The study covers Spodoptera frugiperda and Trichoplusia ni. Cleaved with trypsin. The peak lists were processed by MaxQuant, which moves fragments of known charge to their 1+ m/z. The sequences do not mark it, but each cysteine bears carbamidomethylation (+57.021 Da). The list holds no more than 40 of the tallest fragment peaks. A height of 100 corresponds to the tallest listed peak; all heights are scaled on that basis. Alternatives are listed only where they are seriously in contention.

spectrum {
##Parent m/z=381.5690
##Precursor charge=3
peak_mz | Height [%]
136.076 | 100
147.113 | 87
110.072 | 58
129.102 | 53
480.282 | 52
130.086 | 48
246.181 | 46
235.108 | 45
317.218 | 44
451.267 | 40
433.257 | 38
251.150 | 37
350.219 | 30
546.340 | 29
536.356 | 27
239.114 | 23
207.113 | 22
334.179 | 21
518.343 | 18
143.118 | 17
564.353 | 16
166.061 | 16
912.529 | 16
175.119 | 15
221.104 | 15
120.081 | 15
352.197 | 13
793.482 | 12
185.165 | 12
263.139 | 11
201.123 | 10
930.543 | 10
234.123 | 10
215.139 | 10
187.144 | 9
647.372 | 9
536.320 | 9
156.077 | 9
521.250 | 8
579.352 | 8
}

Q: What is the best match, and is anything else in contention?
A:
1. VIHTLVYAVK: almost certain, 99%

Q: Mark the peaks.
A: 110.072 -> imm. H, 129.102 -> y1-H2O, 130.086 -> y1-NH3, 136.076 -> imm. Y, 147.113 -> y1, 185.165 -> a2, 187.144 -> int(TL-CO), 207.113 -> int(YA-CO), 215.139 -> int(TL), 221.104 -> int(HT-H2O), 235.108 -> int(YA), 239.114 -> int(HT), 246.181 -> y2, 251.150 -> int(IH), 263.139 -> int(VY), 317.218 -> y3, 334.179 -> int(VYA), 350.219 -> b3, 352.197 -> int(IHT), 433.257 -> b4-H2O, 451.267 -> b4, 480.282 -> y4, 536.356 -> a5, 546.340 -> b5-H2O, 564.353 -> b5, 579.352 -> y5, 793.482 -> y7, 912.529 -> y8-H2O, 930.543 -> y8